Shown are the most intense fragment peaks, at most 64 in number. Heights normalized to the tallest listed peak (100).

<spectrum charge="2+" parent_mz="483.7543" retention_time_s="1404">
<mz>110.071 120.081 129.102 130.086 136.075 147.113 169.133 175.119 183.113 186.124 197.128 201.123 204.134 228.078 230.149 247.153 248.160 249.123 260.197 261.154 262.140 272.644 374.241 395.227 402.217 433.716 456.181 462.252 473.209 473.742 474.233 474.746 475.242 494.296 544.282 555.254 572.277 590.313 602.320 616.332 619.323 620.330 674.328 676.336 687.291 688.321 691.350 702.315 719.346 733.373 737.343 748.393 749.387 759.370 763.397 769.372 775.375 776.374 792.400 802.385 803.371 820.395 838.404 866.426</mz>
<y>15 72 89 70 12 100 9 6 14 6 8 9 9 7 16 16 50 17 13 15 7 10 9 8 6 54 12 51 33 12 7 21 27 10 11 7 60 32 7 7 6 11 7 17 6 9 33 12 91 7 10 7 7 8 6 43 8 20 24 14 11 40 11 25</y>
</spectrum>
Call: (+43.01)-SARDVFTK - very likely, 85%
Modified residues: carbamylation on the N-terminus; Mass error: +1.0 ppm; Bond coverage: 4 of 7; Measured neutral mass: 965.494 Da
Identified fragments:
147.113 y1+
719.346 b6+
129.102 y1-H2O+
120.081 imm F
130.086 y1-NH3+
572.277 b5+
248.160 y2+
820.395 b7+
473.209 b4+
691.350 a6+
475.242 prec-NH3++
792.400 a7+
474.746 prec-H2O++
249.123 internal-FT
230.149 y2-H2O+
802.385 b7-H2O+
456.181 b4-NH3+
702.315 b6-NH3+
544.282 a5+
803.371 b7-NH3+
494.296 y4+
395.227 y3+
748.393 y6-NH3+
555.254 b5-NH3+

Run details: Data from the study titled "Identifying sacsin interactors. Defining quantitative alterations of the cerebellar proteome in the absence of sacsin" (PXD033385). Species in the dataset: Homo sapiens and Mus musculus. Sample conditions: strain: C57BL/6; material: cerebellum; genotype: Sacs knockout; extract: whole tissue lysate (8 M urea); method: Orbitrap Exploris 480. Digestion was done with trypsin. Which fragmentation method? HCD.